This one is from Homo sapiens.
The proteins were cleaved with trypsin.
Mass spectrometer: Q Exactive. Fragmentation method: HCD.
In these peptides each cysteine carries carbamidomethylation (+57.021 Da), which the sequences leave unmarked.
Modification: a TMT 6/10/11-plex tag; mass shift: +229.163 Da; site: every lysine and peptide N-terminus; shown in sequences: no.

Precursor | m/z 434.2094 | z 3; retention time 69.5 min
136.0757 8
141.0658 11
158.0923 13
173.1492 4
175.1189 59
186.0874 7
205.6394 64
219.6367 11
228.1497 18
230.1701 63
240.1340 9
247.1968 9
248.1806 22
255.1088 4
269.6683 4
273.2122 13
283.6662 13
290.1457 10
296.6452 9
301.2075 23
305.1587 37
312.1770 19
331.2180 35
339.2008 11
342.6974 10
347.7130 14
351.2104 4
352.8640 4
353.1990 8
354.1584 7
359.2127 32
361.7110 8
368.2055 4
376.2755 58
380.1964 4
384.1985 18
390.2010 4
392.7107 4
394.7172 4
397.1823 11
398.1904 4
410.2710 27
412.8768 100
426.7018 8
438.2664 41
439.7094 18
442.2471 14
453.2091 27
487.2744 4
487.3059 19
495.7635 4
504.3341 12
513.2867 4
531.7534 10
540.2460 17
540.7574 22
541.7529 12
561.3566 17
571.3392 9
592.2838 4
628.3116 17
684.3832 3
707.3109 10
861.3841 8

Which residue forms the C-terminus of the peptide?
R, that is, arginine.

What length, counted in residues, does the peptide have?
Number of residues: 8.

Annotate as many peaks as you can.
{"y1 +R": 175.1189, "y2 +D": 290.1457, "y3 +Y": 453.2091, "y4++ +R": 305.1587, "y6++ +AD": 398.1904, "b1 +E": 359.2127, "y1-NH3": 158.0923, "y4-NH3": 592.2838, "y4-NH3++": 296.6452, "y5-NH3": 707.3109, "y5-NH3++": 354.1584, "b2-CH4SO": 442.2471, "b3-CH4SO": 513.2867, "b4-CH4SO": 628.3116, "a1": 331.2180, "parent-CH4SO+++": 412.8768, "Y immonium": 136.0757, "intact tag": 230.1701}

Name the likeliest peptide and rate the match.
1. EM[Oxidation]ADRYDR, high

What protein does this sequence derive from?
CTP synthase 1 (CTPS1, P17812), residues 287 to 294.